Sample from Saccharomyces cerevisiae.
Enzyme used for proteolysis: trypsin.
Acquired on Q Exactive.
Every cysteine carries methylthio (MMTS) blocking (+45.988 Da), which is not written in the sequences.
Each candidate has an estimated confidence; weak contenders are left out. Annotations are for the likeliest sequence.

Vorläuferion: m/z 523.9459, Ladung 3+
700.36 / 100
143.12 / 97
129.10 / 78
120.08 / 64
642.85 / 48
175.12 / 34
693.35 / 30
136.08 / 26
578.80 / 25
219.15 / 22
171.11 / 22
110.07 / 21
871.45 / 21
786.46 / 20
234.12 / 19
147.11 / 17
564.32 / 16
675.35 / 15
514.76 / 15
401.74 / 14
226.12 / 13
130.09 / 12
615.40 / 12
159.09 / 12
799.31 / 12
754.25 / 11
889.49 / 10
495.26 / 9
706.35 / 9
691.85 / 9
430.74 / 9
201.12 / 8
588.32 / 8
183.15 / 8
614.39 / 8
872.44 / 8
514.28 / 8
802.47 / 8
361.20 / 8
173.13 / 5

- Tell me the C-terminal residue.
  R = arginine.

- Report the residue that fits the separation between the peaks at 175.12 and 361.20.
  Taking the difference yields 186.08, in agreement with tryptophan (W), residue mass 186.08.

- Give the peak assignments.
  - 175.12: y1 +R
- 361.20: y2 +W
- 588.32: y4 +NI
- 871.45: y6 +PW
- 514.28: y7++ +R
- 578.80: y8++ +E
- 642.85: y9++ +K
- 700.36: y10++ +D
- 171.11: b2 +GL
- 691.85: y10-NH3++
- 143.12: a2
- 159.09: Imm-W

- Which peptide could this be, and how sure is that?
  GLDKERPWNIWR [almost certain, 99%]